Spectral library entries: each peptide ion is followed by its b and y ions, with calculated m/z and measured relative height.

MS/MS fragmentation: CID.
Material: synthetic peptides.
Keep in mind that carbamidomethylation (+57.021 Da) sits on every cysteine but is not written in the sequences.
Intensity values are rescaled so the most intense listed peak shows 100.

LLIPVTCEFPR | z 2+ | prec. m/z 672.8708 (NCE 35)
* 227.175/18 (b(2))
* 272.172/2 (y(2))
* 340.259/15 (b(3))
* 405.184/1 (y(6) 2+)
* 419.240/1 (y(3))
* 437.312/1 (b(4))
* 503.245/80 (y(8) 2+)
* 536.381/1 (b(5))
* 548.283/1 (y(4))
* 559.787/34 (y(9) 2+)
* 616.329/1 (y(10) 2+)
* 637.428/2 (b(6))
* 708.313/2 (y(5))
* 797.459/1 (b(7))
* 809.361/6 (y(6))
* 908.429/2 (y(7))
* 926.502/1 (b(8))
* 1005.482/100 (y(8))
* 1073.570/2 (b(9))
* 1118.566/5 (y(9))
* 1170.623/1 (b(10))
* 1231.650/1 (y(10))

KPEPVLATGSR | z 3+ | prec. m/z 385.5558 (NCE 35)
* 113.581/1 (b(2) 2+)
* 175.119/3 (y(1))
* 210.614/14 (y(4) 2+)
* 226.155/4 (b(2))
* 246.132/22 (y(5) 2+)
* 262.151/11 (y(2))
* 276.163/5 (b(5) 2+)
* 302.674/11 (y(6) 2+)
* 319.172/48 (y(3))
* 332.705/39 (b(6) 2+)
* 352.208/1 (y(7) 2+)
* 355.198/2 (b(3))
* 368.224/88 (b(7) 2+)
* 400.735/4 (y(8) 2+)
* 418.747/100 (b(8) 2+)
* 420.220/52 (y(4))
* 447.258/46 (b(9) 2+)
* 452.250/52 (b(4))
* 465.256/3 (y(9) 2+)
* 490.774/6 (b(10) 2+)
* 491.257/32 (y(5))
* 513.783/17 (y(10) 2+)
* 551.319/46 (b(5))
* 604.341/2 (y(6))
* 664.403/31 (b(6))
* 735.440/13 (b(7))

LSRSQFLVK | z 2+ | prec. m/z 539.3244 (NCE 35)
* 201.123/5 (b(2))
* 246.181/19 (y(2))
* 357.224/8 (b(3))
* 359.265/9 (y(3))
* 360.195/7 (b(6) 2+)
* 361.216/6 (y(6) 2+)
* 416.737/12 (b(7) 2+)
* 439.266/26 (y(7) 2+)
* 444.257/4 (b(4))
* 466.272/8 (b(8) 2+)
* 482.782/11 (y(8) 2+)
* 506.334/31 (y(4))
* 572.315/11 (b(5))
* 634.392/3 (y(5))
* 719.383/28 (b(6))
* 721.424/8 (y(6))
* 832.468/86 (b(7))
* 877.525/6 (y(7))
* 931.536/100 (b(8))
* 964.557/2 (y(8))

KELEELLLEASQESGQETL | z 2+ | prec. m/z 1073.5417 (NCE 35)
* 362.192/1 (y(3))
* 371.229/2 (b(3))
* 490.251/1 (y(4))
* 500.271/3 (b(4))
* 547.272/3 (y(5))
* 549.308/1 (b(9) 2+)
* 628.343/1 (b(11) 2+)
* 629.314/8 (b(5))
* 634.304/10 (y(6))
* 692.372/2 (b(12) 2+)
* 742.398/22 (b(6))
* 763.347/10 (y(7))
* 800.409/6 (b(14) 2+)
* 855.482/56 (b(7))
* 891.405/11 (y(8))
* 892.949/9 (b(16) 2+)
* 957.471/17 (b(17) 2+)
* 968.566/100 (b(8))
* 978.437/37 (y(9))
* 1007.994/43 (b(18) 2+)
* 1049.475/50 (y(10))
* 1097.609/70 (b(9))
* 1168.646/58 (b(10))
* 1178.517/58 (y(11))
* 1255.678/18 (b(11))
* 1291.601/44 (y(12))
* 1383.737/13 (b(12))
* 1404.685/16 (y(13))
* 1512.779/18 (b(13))
* 1517.769/5 (y(14))
* 1599.811/7 (b(14))
* 1646.812/2 (y(15))
* 1656.833/2 (b(15))
* 1775.854/1 (y(16))
* 1784.891/4 (b(16))
* 1888.939/2 (y(17))
* 1913.934/1 (b(17))

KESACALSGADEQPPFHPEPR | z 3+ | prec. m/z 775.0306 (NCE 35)
* 258.145/4 (b(2))
* 272.172/42 (y(2))
* 318.167/3 (y(5) 2+)
* 324.145/1 (b(6) 2+)
* 345.177/3 (b(3))
* 401.214/3 (y(3))
* 416.214/3 (b(4))
* 424.203/2 (b(8) 2+)
* 440.227/7 (y(7) 2+)
* 488.754/83 (y(8) 2+)
* 498.267/40 (y(4))
* 576.245/4 (b(5))
* 610.267/6 (b(12) 2+)
* 617.304/16 (y(10) 2+)
* 635.326/15 (y(5))
* 647.282/9 (b(6))
* 674.296/13 (b(13) 2+)
* 674.818/13 (y(11) 2+)
* 710.336/24 (y(12) 2+)
* 738.847/27 (y(13) 2+)
* 760.366/43 (b(7))
* 782.363/5 (y(14) 2+)
* 782.394/5 (y(6))
* 838.905/10 (y(15) 2+)
* 847.398/16 (b(8))
* 874.424/15 (y(16) 2+)
* 879.447/32 (y(7))
* 904.419/10 (b(9))
* 913.412/40 (b(17) 2+)
* 954.439/17 (y(17) 2+)
* 961.939/2 (b(18) 2+)
* 975.456/11 (b(10))
* 976.500/89 (y(8))
* 989.957/5 (y(18) 2+)
* 1026.460/100 (b(19) 2+)
* 1033.473/20 (y(19) 2+)
* 1090.483/29 (b(11))
* 1097.995/53 (y(20) 2+)
* 1104.558/3 (y(9))
* 1219.526/12 (b(12))
* 1233.601/3 (y(10))
* 1347.584/37 (b(13))
* 1348.628/19 (y(11))
* 1419.665/2 (y(12))
* 1444.637/1 (b(14))
* 1541.690/1 (b(15))
* 1563.719/1 (y(14))
* 1688.758/2 (b(16))
* 1825.817/1 (b(17))
* 1922.870/1 (b(18))

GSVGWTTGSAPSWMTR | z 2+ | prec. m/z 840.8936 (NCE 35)
* 244.129/1 (b(3))
* 276.167/4 (y(2))
* 301.151/2 (b(4))
* 407.207/6 (y(3))
* 468.224/1 (y(8) 2+)
* 487.230/7 (b(5))
* 547.258/2 (y(10) 2+)
* 588.278/6 (b(6))
* 593.286/6 (y(4))
* 680.318/4 (y(5))
* 689.325/4 (b(7))
* 719.333/11 (y(13) 2+)
* 746.347/7 (b(8))
* 768.867/10 (y(14) 2+)
* 777.371/100 (y(6))
* 812.383/3 (y(15) 2+)
* 833.379/40 (b(9))
* 848.408/16 (y(7))
* 904.416/19 (b(10))
* 935.440/12 (y(8))
* 992.462/16 (y(9))
* 1001.469/1 (b(11))
* 1088.501/4 (b(12))
* 1093.510/12 (y(10))
* 1194.557/16 (y(11))
* 1274.580/4 (b(13))
* 1380.636/1 (y(12))
* 1405.620/5 (b(14))
* 1437.658/1 (y(13))
* 1506.668/1 (b(15))
* 1536.726/1 (y(14))

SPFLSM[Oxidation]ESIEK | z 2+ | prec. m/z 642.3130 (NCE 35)
* 185.092/1 (b(2))
* 276.155/5 (y(2))
* 303.161/1 (y(5) 2+)
* 332.160/27 (b(3))
* 376.678/1 (y(6) 2+)
* 389.239/5 (y(3))
* 420.194/2 (y(7) 2+)
* 445.245/18 (b(4))
* 476.271/11 (y(4))
* 532.277/6 (b(5))
* 550.271/41 (y(9) 2+)
* 598.797/26 (y(10) 2+)
* 605.314/9 (y(5))
* 679.312/1 (b(6))
* 752.349/13 (y(6))
* 808.355/6 (b(7))
* 839.382/100 (y(7))
* 895.387/5 (b(8))
* 952.466/35 (y(8))
* 1008.471/5 (b(9))
* 1099.534/23 (y(9))
* 1137.513/10 (b(10))
* 1196.587/1 (y(10))

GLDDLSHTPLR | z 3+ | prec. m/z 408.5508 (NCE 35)
* 171.113/26 (b(2))
* 175.119/1 (y(1))
* 193.132/1 (y(3) 2+)
* 243.655/1 (y(4) 2+)
* 286.140/5 (b(3))
* 288.203/1 (y(2))
* 312.185/3 (y(5) 2+)
* 355.701/11 (y(6) 2+)
* 369.674/1 (b(7) 2+)
* 385.256/3 (y(3))
* 401.167/1 (b(4))
* 420.198/1 (b(8) 2+)
* 468.725/1 (b(9) 2+)
* 486.303/2 (y(4))
* 514.251/2 (b(5))
* 525.267/1 (b(10) 2+)
* 527.270/100 (y(9) 2+)
* 583.812/1 (y(10) 2+)
* 601.283/1 (b(6))
* 623.362/1 (y(5))
* 710.394/1 (y(6))
* 738.342/1 (b(7))
* 823.478/1 (y(7))
* 839.389/1 (b(8))
* 1053.532/1 (y(9))

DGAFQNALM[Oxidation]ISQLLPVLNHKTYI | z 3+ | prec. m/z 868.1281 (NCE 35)
* 244.093/1 (b(3))
* 295.165/1 (y(2))
* 331.187/1 (y(5) 2+)
* 388.208/1 (y(6) 2+)
* 391.161/7 (b(4))
* 396.213/1 (y(3))
* 494.285/2 (y(8) 2+)
* 519.220/5 (b(5))
* 524.308/4 (y(4))
* 542.811/25 (y(9) 2+)
* 599.353/11 (y(10) 2+)
* 633.263/6 (b(6))
* 661.367/7 (y(5))
* 704.300/18 (b(7))
* 763.440/33 (y(13) 2+)
* 775.410/15 (y(6))
* 817.384/6 (b(8))
* 888.494/7 (y(7))
* 893.500/28 (y(15) 2+)
* 950.042/58 (y(16) 2+)
* 964.419/7 (b(9))
* 985.561/44 (y(17) 2+)
* 987.562/7 (y(8))
* 1042.582/100 (y(18) 2+)
* 1077.503/9 (b(10))
* 1084.615/31 (y(9))
* 1154.609/8 (b(21) 2+)
* 1164.535/3 (b(11))
* 1180.146/7 (y(20) 2+)
* 1197.699/6 (y(10))
* 1292.594/3 (b(12))
* 1310.783/2 (y(11))
* 1405.678/2 (b(13))
* 1438.842/1 (y(12))
* 1518.762/2 (b(14))
* 1525.874/4 (y(13))
* 1638.958/1 (y(14))
* 1714.883/1 (b(16))

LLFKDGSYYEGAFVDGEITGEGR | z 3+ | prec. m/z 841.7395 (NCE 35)
* 260.130/3 (y(5) 2+)
* 361.183/10 (y(3))
* 374.244/25 (b(3))
* 381.193/1 (y(7) 2+)
* 381.213/1 (b(7) 2+)
* 418.204/37 (y(4))
* 467.217/5 (y(9) 2+)
* 502.339/12 (b(4))
* 516.751/12 (y(10) 2+)
* 519.252/45 (y(5))
* 544.277/5 (b(9) 2+)
* 590.286/14 (y(11) 2+)
* 608.798/14 (b(10) 2+)
* 617.366/11 (b(5))
* 632.336/38 (y(6))
* 637.309/18 (b(11) 2+)
* 654.315/32 (y(13) 2+)
* 672.827/22 (b(12) 2+)
* 674.387/11 (b(6))
* 718.836/19 (y(14) 2+)
* 746.361/68 (b(13) 2+)
* 761.379/40 (y(7))
* 761.419/40 (b(7))
* 795.896/59 (b(14) 2+)
* 800.368/47 (y(15) 2+)
* 818.400/88 (y(8))
* 853.409/16 (b(15) 2+)
* 881.900/7 (y(16) 2+)
* 881.920/7 (b(16) 2+)
* 924.483/12 (b(8))
* 925.416/13 (y(17) 2+)
* 933.427/89 (y(9))
* 946.441/62 (b(17) 2+)
* 1002.983/67 (b(18) 2+)
* 1011.440/6 (y(19) 2+)
* 1032.496/65 (y(10))
* 1053.507/100 (b(19) 2+)
* 1075.487/14 (y(20) 2+)
* 1082.018/16 (b(20) 2+)
* 1087.546/31 (b(9))
* 1149.021/15 (y(21) 2+)
* 1175.050/10 (b(22) 2+)
* 1179.564/21 (y(11))
* 1205.563/10 (y(22) 2+)
* 1216.589/24 (b(10))
* 1250.601/12 (y(12))
* 1273.610/4 (b(11))
* 1307.623/14 (y(13))
* 1344.647/17 (b(12))
* 1436.665/7 (y(14))
* 1491.715/3 (b(13))
* 1590.784/3 (b(14))
* 1599.729/1 (y(15))
* 1705.811/1 (b(15))